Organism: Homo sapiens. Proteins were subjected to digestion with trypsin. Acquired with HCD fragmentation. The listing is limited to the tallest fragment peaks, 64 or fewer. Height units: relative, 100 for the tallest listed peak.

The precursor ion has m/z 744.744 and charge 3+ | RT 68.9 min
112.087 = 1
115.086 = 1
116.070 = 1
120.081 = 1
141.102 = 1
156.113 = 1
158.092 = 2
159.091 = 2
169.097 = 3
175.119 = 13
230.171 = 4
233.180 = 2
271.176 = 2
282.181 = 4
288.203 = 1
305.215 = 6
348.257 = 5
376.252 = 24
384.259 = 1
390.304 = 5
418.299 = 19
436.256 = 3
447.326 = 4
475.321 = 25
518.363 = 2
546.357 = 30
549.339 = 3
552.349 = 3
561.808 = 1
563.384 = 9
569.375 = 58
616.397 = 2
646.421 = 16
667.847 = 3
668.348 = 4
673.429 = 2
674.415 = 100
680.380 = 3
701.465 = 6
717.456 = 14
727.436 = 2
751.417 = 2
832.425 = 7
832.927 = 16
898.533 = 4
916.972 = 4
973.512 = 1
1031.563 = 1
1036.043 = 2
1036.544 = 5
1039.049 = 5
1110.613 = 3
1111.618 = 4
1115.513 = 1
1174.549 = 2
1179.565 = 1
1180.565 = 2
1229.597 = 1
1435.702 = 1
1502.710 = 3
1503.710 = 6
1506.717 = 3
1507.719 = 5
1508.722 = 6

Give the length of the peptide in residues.
17 amino acid residues.

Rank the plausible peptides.
[+304.2071]-MIMATNRPDTLDPALLR
Confidence: very high, 99%
Other contenders: -

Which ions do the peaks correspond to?
175.12 y1
288.20 y2
569.38 y5
898.53 y8
1110.61 y10
436.26 b1
549.34 b2
680.38 b3
751.42 b4
561.81 b7^2
667.85 b9^2
832.43 b12^2
158.09 y1-NH3
271.18 y2-NH3
384.26 y3-NH3
552.35 y5-NH3
282.18 PAL internal
112.09 imm R-NH3
305.22 intact tag
668.35 b9^2 13C
1111.62 y10 13C

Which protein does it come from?
26S proteasome regulatory subunit 10B (PSMC6, P62333), residues 275 to 291.

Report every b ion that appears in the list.
b1, b2, b3, b4, b7, b9 and b12.